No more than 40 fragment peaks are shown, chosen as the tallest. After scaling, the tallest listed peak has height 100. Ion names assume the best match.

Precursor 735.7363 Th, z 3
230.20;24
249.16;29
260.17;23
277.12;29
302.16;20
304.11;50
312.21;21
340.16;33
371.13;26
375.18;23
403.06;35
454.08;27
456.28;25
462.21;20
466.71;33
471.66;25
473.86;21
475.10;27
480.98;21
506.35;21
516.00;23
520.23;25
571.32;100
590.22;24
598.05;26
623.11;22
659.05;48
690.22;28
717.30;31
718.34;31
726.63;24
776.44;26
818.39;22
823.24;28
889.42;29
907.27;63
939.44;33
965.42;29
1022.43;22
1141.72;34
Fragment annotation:
- 776.44: y8
- 889.42: y9 +I
- 371.13: b4
- 312.21: b6^2+ +HD
- 480.98: b9^2+ +ISH
- 659.05: b12^2+ +VQE
- 718.34: b7-18
- 623.11: b6 or y12^2+
- 823.24: b8 or b16^2+
Likeliest peptide: LGLSHDISHVQEIGGTTITVK (probable, 90%)
Molecular formula: C96H161N27O32; Calculated mass: 2204.1801 Da; Precursor mass error: +3.2 ppm; Protein's organism: Bacillus subtilis; Neutral mass: 2204.187 Da; Residues whose order the peaks leave open: L1-S4, H5-D6, I7-H9, V10-E12, G14-K21

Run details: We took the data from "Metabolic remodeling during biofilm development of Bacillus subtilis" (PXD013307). Organism of origin: Bacillus subtilis subsp. subtilis NCIB 3610 = ATCC 6051 = DSM 10. Sample details: strain: NCIB 3610; material: pellicle biofilm cells; time: 32 h. Digestion enzyme: trypsin. Fragmentation was carried out by HCD. MS2 resolution: low (0.5 m/z tolerance).